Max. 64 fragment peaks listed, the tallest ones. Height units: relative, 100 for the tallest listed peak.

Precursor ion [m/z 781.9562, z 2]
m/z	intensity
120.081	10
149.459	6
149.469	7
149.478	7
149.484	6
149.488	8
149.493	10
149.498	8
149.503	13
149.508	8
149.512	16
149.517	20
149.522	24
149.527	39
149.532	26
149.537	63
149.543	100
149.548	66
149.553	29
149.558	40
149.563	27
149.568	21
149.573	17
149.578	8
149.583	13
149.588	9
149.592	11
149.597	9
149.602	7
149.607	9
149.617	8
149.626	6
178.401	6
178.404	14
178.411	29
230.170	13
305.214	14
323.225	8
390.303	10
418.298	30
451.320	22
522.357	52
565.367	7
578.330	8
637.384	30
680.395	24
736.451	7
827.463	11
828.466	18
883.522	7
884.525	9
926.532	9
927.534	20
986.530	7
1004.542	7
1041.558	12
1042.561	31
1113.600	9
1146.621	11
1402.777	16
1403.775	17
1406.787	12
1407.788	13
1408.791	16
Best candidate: (+304.21)-LFDFVN(+0.98)AK(+304.21), 0.99
Chemical formula: C62[13C]14H117N11[15N]4O19
Precursor error: -1.5 ppm
Intensity explained: 21%
Cleavages seen: 7 of 7
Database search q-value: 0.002
Fragment ions: 522.357 -> y2, 637.384 -> y3, 418.298 -> b1, 680.395 -> b3, 451.320 -> y1, 305.214 -> tag ion, 1041.558 -> b6, 827.463 -> b4, 390.303 -> a1, 120.081 -> imm F, 926.532 -> b5, 736.451 -> y4, 565.367 -> b2, 883.522 -> y5

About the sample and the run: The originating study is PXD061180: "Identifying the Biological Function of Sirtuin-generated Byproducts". Biological source: Homo sapiens. Sample details: strain: HCT116; material: cell lysate; extract: soluble fraction after 48-58 °C heat gradient; multiplexed treatments: water control, O-acetyl-ADP-ribose, ADP-ribose, nicotinamide, NAD, AMP (1 mM each). The peptides come from proteins digested with trypsin. Tandem mass spectra were obtained on Orbitrap Fusion Lumos by means of HCD fragmentation.